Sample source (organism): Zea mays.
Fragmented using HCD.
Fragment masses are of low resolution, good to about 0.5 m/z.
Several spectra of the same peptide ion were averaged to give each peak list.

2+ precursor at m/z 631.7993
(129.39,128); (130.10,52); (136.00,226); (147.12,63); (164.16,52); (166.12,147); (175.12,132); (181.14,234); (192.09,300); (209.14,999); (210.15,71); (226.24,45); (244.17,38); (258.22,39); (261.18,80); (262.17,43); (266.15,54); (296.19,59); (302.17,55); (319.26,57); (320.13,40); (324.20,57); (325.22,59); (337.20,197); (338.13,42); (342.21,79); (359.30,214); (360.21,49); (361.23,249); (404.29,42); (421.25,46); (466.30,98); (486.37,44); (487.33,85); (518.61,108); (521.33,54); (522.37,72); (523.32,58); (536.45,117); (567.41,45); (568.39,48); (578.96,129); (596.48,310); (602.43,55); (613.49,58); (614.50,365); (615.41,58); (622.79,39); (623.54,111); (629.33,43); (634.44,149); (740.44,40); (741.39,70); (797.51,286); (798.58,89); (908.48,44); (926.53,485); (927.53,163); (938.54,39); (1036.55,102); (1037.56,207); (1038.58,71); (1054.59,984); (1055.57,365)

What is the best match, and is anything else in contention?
{"AHQEYFQPSR": 0.99}

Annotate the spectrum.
{"b2": 209.14, "y8": 1054.59, "y7": 926.53, "y8 13C": 1055.57, "y9++": 596.48, "y6": 797.51, "a2": 181.14, "y3": 359.30, "y8-NH3": 1037.56, "b3": 337.20, "y7 13C": 927.53, "y5": 634.44, "y1": 175.12, "y8-H2O": 1036.55, "b4": 466.30, "y6 13C": 798.58, "y4": 487.33, "y3-NH3": 342.21, "y8-NH3 13C": 1038.58, "b3-H2O": 319.26, "y3 13C": 360.21, "y7-H2O": 908.48, "b5": 629.33, "y2-H2O": 244.17}

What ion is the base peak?
The ion b2 gives the peak at m/z 209.14; it corresponds to the first 2 residues (AH), charge 1+.

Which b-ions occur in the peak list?
b2, b3, b4 and b5.

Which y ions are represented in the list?
y1, y3, y4, y5, y6, y7, y8 and y9.